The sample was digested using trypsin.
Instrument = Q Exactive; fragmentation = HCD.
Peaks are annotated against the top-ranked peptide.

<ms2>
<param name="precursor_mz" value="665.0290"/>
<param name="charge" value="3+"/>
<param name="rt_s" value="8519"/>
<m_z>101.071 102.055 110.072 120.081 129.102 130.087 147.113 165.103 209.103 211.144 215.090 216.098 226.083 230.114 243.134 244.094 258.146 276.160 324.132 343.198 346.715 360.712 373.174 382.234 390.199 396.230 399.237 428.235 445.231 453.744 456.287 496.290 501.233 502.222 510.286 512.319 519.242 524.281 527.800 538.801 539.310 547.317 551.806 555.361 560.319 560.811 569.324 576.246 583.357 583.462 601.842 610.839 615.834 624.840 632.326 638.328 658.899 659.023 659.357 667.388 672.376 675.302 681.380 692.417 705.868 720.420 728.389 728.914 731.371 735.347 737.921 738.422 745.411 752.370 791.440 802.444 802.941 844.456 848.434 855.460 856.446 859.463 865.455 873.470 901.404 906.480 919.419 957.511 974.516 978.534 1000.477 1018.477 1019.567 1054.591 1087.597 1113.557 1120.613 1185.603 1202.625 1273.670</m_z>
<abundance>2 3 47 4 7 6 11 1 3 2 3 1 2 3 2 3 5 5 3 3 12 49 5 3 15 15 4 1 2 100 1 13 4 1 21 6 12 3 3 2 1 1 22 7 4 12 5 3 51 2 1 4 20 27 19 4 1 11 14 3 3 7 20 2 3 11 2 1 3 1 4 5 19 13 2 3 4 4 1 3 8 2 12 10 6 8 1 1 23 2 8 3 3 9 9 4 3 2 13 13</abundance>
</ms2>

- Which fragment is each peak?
  - y1+, 147.11
- y3+, 390.20
- y4+, 519.24
- y5+, 632.33
- y6+, 745.41
- y7+, 873.47
- y8+, 974.52
- y9+, 1087.60
- y10+, 1202.63
- y11+, 1273.67
- y12++, 705.87
- b3+, 399.24
- b4+, 512.32
- b5+, 583.36
- b6+, 720.42
- b6++, 360.71
- b7++, 396.23
- b8+, 906.48
- b8++, 453.74
- b9+, 1019.57
- b9++, 510.29
- b10+, 1120.61
- b10++, 560.81
- b11++, 624.84
- b12++, 681.38
- b13++, 737.92
- b14++, 802.44
- b15++, 859.46
- y1-H2O+, 129.10
- y1-NH3+, 130.09
- y2-H2O+, 258.15
- y3-NH3+, 373.17
- y4-H2O+, 501.23
- y6-NH3+, 728.39
- y7-H2O+, 855.46
- y7-NH3+, 856.45
- y7-H2O++, 428.24
- y10-NH3+, 1185.60
- b8-NH3++, 445.23
- b10-H2O++, 551.81
- b11-H2O++, 615.83
- b12-H2O++, 672.38
- b13-H2O++, 728.91
- a5+, 555.36
- a6+, 692.42
- precursor-H2O+++, 659.02
- precursor-NH3+++, 659.36
- int(AH), 209.10
- int(EN-CO), 216.10
- int(EN-H2O), 226.08
- int(TQ), 230.11
- int(LE), 243.13
- int(EN), 244.09
- int(HAD), 324.13
- int(LTQ), 343.20
- imm. Q, 101.07
- imm. E, 102.06
- imm. H, 110.07
- b13++ isotope, 738.42
- b14++ isotope, 802.94

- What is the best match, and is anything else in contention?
  RLEIAHADLTQLLENEK [99%]

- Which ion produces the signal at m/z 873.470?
  The ion at m/z 873.470 is y7+, corresponding to the last 7 residues (QLLENEK), charge 1+.